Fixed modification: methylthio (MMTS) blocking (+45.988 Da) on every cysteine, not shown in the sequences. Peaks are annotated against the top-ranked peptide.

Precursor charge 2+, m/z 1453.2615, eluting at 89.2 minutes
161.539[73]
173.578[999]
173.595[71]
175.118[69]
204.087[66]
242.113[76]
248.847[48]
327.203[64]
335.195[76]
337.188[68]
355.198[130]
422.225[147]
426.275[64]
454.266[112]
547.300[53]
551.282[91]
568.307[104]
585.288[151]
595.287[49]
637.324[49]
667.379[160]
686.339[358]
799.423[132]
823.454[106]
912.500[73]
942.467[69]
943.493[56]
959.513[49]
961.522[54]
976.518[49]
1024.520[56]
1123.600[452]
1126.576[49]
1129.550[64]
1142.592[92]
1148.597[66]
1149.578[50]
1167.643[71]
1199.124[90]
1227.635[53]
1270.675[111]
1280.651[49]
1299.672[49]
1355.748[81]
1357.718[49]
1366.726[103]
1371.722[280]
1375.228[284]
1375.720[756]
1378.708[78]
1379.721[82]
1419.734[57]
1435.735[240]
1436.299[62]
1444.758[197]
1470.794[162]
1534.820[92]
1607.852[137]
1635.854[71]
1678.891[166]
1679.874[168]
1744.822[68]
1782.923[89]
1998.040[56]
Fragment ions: 335.195 -> y3, 422.225 -> y4, 585.288 -> y5, 686.339 -> y6, 799.423 -> y7, 912.500 -> y8, 1123.600 -> y10, 1270.675 -> y11, 1371.722 -> y12, 1470.794 -> y13, 1607.852 -> y14, 1678.891 -> y15, 1148.597 -> y21++, 1375.228 -> y26++, 823.454 -> b9, 1227.635 -> b13, 1435.735 -> b15, 1534.820 -> b16, 1635.854 -> b17, 1782.923 -> b18, 1366.726 -> y26-NH3++, 1280.651 -> b14-H2O, 1444.758 -> precursor-NH3++, 242.113 -> int(PGS), 327.203 -> int(IVN), 355.198 -> int(PGSI), 426.275 -> int(IVNV), 454.266 -> int(PGSIV), 568.307 -> int(PGSIVN), 1375.720 -> y26++ M+1
Candidates:
1. GVPGSIVNVSSMVAHVTFPNLITYSSTK: 99%
Theoretical neutral mass: 2904.5055 Da | Error: +1.0 ppm | Intensity explained: 60% | Bonds covered: 15 of 27 | Protein match: Carbonyl reductase [NADPH] 2 (Cbr2, P08074) | Location: 126-153 | Species: Mus musculus | Residues the ladder does not order: G1-V2, P3-V7, N8-V9, S10-V13, P19-N20, S26-K28

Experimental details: Organism of origin: Mus musculus. Experimental condition: material: lacrimal gland; strain: NOR/LtJ (NOD-derived); health: Sjögren's disease model (dry eye); time: 38 weeks of age; extract: urea lysate, S-Trap tryptic digest. enzyme=trypsin. The instrument was Orbitrap Fusion ETD, and the fragmentation method was HCD.